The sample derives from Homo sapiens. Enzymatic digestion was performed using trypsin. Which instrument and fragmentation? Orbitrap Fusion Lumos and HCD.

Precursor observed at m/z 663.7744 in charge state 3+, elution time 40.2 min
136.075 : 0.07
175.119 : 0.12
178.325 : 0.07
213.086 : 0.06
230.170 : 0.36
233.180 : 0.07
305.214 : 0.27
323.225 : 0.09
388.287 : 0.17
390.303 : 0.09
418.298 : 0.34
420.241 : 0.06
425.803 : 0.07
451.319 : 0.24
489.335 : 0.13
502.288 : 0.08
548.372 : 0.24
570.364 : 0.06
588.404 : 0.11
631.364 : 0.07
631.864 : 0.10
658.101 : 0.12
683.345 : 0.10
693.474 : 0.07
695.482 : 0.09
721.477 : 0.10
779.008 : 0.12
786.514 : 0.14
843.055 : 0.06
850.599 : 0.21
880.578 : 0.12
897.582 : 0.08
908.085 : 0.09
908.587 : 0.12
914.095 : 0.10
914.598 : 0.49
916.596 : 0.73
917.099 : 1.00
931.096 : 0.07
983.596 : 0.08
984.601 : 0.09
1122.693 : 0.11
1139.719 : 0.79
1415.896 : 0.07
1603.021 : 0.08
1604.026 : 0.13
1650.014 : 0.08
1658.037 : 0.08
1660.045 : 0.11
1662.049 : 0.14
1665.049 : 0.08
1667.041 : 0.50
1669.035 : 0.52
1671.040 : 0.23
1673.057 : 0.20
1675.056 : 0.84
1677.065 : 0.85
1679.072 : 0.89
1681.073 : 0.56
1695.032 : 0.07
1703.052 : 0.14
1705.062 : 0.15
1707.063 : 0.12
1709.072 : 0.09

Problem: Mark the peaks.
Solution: 305.214 is intact tag; 390.303 is a1; 418.298 is b1; 425.803 is b2^2; 451.319 is y1; 548.372 is y2; 570.364 is y8^2; 658.101 is prec-NH3^3; 721.477 is b8^2; 786.514 is y9^2; 850.599 is b2; 897.582 is y5-NH3; 1122.693 is y8-NH3; 1139.719 is y8

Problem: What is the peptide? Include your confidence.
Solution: [TMTpro]-LK[TMTpro]PGAPLRPK[TMTpro] (99%)

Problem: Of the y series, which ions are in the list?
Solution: y1, y2, y8 and y9.

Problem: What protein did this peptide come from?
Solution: Filamin-A (FLNA, P21333), residues 269 to 278.